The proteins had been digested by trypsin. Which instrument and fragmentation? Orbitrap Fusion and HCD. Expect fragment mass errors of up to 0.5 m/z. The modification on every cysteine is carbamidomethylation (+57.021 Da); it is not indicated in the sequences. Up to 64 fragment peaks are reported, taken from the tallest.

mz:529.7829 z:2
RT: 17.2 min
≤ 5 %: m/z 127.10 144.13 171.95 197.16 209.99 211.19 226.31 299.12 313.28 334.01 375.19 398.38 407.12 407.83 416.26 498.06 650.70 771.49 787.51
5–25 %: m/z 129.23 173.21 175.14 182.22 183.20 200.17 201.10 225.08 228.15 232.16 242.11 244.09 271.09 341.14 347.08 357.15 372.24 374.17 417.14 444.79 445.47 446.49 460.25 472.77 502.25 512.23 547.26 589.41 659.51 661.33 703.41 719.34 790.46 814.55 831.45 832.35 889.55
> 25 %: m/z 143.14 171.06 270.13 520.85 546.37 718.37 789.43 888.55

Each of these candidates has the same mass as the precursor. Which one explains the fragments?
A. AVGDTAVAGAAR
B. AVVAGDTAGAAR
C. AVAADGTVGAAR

It is B, AVVAGDTAGAAR.

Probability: 0.99
Assignments:
ion	m/z
a2	143.14
b2	171.06
y1	175.14
y2-H2O	228.15
a3	242.11
b3	270.13
y3-H2O	299.12
a4	313.28
b4	341.14
y4-NH3	357.15
y4	374.17
y4 13C	375.19
b5	398.38
y10++	444.79
precursor-H2O++	520.85
y6	546.37
y6 13C	547.26
y7	661.33
y8	718.37
y8 13C	719.34
y9-H2O	771.49
y9	789.43
y9 13C	790.46
y10	888.55
y10 13C	889.55